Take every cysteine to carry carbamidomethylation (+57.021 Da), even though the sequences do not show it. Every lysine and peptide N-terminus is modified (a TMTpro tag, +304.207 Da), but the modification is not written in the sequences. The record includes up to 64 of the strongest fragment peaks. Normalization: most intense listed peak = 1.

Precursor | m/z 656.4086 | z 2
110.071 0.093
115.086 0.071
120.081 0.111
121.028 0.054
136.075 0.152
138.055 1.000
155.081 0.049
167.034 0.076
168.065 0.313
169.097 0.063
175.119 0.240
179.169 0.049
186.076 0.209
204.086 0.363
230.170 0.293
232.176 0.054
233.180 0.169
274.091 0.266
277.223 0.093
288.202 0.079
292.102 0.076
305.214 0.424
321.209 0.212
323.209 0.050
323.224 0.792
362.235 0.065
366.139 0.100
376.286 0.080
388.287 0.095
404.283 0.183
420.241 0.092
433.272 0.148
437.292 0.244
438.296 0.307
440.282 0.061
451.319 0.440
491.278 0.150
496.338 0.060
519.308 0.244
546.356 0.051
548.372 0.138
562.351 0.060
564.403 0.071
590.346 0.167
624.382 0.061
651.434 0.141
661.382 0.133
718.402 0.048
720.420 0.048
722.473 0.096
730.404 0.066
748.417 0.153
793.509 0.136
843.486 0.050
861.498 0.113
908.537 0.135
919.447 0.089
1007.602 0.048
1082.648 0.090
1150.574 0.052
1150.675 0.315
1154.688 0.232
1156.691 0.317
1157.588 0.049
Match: VDAASLK (prob. 0.99)
Error: -2.2 ppm
From protein: Decorin (DCN, P07585)
Location: 236-242
Organism: Homo sapiens
Observed mass: 1310.803 Da
Fragment matches: [(305.214, "whole tag"), (376.286, "a_1"), (404.283, "b_1"), (451.319, "y_1"), (519.308, "b_2"), (562.351, "a_3"), (564.403, "y_2"), (590.346, "b_3"), (651.434, "y_3"), (661.382, "b_4"), (720.420, "a_5"), (722.473, "y_4"), (730.404, "b_5-H2O"), (748.417, "b_5"), (793.509, "y_5"), (843.486, "b_6-H2O"), (861.498, "b_6"), (908.537, "y_6")]

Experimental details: Sample species: Homo sapiens. Enzyme: trypsin. MS2 spectra: HCD, acquired on Orbitrap Exploris 480.